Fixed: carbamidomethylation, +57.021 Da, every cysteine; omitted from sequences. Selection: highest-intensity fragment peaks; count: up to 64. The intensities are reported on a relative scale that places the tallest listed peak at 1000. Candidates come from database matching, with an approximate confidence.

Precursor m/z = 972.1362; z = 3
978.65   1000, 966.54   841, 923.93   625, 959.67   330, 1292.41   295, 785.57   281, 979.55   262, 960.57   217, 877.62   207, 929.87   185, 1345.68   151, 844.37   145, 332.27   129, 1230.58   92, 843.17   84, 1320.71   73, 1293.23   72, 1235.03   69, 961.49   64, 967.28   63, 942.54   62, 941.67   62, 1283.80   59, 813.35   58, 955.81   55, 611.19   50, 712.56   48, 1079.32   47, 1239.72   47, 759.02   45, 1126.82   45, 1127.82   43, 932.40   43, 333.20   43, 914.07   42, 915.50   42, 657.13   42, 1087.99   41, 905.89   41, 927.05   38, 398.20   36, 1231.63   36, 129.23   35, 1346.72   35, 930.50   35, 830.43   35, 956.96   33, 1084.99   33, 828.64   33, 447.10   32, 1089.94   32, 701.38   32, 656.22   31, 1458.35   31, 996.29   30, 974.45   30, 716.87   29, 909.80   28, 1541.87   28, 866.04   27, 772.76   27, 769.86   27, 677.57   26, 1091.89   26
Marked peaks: {"332.27": "y3", "785.57": "y15^2+", "843.17": "y16^2+", "844.37": "b15^2+ or y8-18", "923.93": "b26^3+", "941.67": "y9-18", "942.54": "y9-17", "959.67": "y9", "960.57": "y9 13C", "966.54": "precursor-18^3+", "978.65": "b18^2+", "1126.82": "b21^2+", "1230.58": "b11", "1231.63": "b11 13C", "1292.41": "b24^2+", "1320.71": "b25^2+", "1345.68": "b12", "1346.72": "b12 13C"}
Plausible peptides:
1) GIDENGRPIYDDANRPGDPAKSEDGKK: 90%
Modified residues: none
Calculated monoisotopic mass: 2913.3853 Da
Precursor mass error: +0.5 ppm
Share of listed intensity explained: 65%
Bond coverage: 7 of 26
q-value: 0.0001
Observed mass: 2913.387 Da

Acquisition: Source organism: Methylorubrum extorquens PA1. Conditions of this sample: strain: PA1; material: bacterial cells; setting: in planta (Arabidopsis thaliana phyllosphere). enzyme=trypsin. For these measurements the instrument was Orbitrap Fusion and fragmentation was done by HCD. Fragments were measured at unit resolution, so match them within 0.5 m/z.